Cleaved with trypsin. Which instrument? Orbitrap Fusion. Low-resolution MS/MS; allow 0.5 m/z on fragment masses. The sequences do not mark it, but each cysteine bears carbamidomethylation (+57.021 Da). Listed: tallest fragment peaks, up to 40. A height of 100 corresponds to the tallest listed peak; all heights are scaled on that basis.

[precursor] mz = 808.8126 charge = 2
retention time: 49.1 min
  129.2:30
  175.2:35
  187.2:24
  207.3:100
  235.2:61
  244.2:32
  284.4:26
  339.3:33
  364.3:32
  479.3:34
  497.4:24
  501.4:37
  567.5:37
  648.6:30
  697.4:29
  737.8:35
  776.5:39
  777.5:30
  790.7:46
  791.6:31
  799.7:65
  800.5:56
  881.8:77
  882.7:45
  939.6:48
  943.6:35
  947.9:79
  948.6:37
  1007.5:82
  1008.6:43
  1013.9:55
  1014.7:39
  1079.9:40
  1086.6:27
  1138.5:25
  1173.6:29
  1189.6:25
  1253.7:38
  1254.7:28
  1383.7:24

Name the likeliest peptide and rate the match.
SFEDMCAQM[Oxidation]YYR (very high)

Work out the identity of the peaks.
y1 175.2, a2 207.3, b2 235.2, b3 364.3, b4 479.3, y3 501.4, y4 648.6, y5 776.5, p-H2O 2+ 799.7, y7 1007.5, y7 isotope 1008.6, y8 1138.5, y9 1253.7, y9 isotope 1254.7